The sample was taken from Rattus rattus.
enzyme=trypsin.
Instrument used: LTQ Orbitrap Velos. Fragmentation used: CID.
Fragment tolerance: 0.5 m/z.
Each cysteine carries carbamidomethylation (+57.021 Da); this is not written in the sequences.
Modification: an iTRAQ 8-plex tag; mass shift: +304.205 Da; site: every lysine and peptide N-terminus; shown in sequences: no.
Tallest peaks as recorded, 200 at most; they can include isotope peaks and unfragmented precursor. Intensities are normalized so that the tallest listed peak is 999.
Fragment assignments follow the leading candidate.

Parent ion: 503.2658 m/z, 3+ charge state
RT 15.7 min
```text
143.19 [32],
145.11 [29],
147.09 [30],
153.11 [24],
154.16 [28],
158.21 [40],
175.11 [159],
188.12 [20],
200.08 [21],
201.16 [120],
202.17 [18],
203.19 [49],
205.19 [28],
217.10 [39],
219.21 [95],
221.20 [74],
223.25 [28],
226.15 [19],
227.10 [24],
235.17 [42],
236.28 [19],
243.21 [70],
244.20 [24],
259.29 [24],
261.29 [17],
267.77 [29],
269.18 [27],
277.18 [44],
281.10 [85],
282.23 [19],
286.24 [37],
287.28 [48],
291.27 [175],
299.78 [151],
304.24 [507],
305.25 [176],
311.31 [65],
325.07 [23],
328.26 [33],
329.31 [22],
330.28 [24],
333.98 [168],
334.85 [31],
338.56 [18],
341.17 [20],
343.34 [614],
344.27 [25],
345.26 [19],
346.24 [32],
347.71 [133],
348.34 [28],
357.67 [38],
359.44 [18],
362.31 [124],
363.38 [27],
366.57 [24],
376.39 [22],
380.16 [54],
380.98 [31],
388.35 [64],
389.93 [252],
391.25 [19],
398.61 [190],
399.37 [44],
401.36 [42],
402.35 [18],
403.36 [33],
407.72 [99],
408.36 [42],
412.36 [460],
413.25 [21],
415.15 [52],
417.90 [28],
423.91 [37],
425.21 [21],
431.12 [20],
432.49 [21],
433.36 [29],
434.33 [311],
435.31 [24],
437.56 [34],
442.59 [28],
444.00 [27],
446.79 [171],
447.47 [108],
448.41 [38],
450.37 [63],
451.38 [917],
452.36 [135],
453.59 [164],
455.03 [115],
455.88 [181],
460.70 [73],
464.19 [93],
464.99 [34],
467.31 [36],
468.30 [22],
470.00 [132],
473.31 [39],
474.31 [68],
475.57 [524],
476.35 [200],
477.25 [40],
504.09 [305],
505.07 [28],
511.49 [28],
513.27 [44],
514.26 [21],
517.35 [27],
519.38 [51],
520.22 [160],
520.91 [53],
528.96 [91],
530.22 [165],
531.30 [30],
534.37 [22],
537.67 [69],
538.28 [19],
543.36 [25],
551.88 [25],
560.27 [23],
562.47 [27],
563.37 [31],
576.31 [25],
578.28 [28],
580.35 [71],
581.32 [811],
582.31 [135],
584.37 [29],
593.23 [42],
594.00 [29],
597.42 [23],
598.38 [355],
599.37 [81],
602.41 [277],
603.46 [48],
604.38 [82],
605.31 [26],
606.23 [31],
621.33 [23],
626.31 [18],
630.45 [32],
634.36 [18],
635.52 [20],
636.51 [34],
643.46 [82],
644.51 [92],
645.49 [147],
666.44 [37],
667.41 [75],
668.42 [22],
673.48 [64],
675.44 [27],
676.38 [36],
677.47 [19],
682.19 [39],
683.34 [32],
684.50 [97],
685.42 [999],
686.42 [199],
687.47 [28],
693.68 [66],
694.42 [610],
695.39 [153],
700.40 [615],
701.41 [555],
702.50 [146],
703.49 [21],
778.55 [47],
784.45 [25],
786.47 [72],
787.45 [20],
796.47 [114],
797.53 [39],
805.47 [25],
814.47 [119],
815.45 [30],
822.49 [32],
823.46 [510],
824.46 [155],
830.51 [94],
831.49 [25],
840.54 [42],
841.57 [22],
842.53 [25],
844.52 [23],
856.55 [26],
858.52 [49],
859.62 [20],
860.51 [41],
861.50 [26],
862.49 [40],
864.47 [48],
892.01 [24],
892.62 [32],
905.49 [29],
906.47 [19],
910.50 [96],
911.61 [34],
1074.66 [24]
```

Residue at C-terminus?
Lysine [K].

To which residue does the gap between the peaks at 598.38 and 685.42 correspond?
Spacing 87.04 -> serine (S), residue mass 87.03.

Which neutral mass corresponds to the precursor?
(m/z − 1.00728) × 3 = 1506.776 Da.

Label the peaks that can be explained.
y1 +K = 451.38 | y2 +M[+15.9949] = 598.38 | y2++ = 299.78 | y3 +S = 685.42 | y3++ = 343.34 | y4 +E = 814.47 | y4++ = 407.72 | y5++ +I = 464.19 | y6 +M[+15.9949] = 1074.66 | b1 +E = 434.33 | b2 +M[+15.9949] = 581.32 | b3 +I = 694.42 | b4 +E = 823.46 | b4++ = 412.36 | b5 +S = 910.50 | y4-H2O = 796.47 | b5-H2O++ = 446.79 | a3 = 666.44 | b1 13C = 435.31 | y1 13C = 452.36 | b2 13C = 582.31 | y2 13C = 599.37 | y3 13C = 686.42 | b3 13C = 695.39 | y4-H2O 13C = 797.53 | y4 13C = 815.45 | b4 13C = 824.46 | b5 13C = 911.61

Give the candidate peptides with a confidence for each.
EM[+15.9949]IESM[+15.9949]K
Probability: 0.90

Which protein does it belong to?
proton-translocating NAD(P)(+) transhydrogenase (Nnt, A0A8I6A0P0, Rattus norvegicus), residues 387 to 393.

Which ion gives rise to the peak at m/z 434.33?
At m/z 434.33: b1, corresponding to the first residue (E), charge 1+.

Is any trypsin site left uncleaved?
There are none.